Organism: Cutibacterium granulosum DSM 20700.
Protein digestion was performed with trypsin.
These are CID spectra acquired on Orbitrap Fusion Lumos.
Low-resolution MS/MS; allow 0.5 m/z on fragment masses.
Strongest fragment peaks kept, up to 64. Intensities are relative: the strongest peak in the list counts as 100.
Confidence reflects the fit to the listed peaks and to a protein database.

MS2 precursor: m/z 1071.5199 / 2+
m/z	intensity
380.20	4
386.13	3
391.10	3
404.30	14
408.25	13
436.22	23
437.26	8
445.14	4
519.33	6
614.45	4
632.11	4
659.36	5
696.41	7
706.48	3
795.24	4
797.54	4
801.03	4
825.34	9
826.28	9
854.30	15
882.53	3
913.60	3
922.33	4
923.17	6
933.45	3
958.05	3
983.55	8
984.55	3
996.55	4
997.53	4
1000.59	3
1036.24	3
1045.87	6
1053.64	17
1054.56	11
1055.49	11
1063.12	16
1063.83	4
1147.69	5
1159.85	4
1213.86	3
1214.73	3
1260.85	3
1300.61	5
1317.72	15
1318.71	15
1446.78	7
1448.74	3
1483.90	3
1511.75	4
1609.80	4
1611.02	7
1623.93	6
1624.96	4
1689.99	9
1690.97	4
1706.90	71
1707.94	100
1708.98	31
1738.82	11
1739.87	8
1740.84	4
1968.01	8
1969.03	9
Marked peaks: y3 +TKR 404.30; y4 +D 519.33; y8 983.55; y11 +GNY 1317.72; y11++ 659.36; y12 +E 1446.78; y13 +Y 1609.80; y14 +P 1706.90; y14++ 854.30; b4 436.22; b6 +PY 696.41; b7 +E 825.34; b8 +G 882.53; b9 +N 996.55; b14 1623.93; b15 +D 1738.82; b17 +TK 1968.01; y5-H2O 614.45; y11-NH3 1300.61; a4 408.25; a7 797.54; b4 isotope 437.26; y8 isotope 984.55; y11 isotope 1318.71; b14 isotope 1624.96; b15 isotope 1739.87; b17 isotope 1969.03
Candidates, best first:
#1 GQLHPYEGNYSTYLDTKR: 0.99
Theoretical neutral mass: 2141.0178 Da | Matched intensity: 48% | Backbone bonds with an ion: 10 of 17 | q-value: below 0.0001 | From protein: Energy-dependent translational throttle protein EttA (ettA, U1F9B2) | Species: Cutibacterium granulosum | Measured neutral mass: 2141.025 Da | Order taken from the database: G1-H4, S11-L14, T16-K17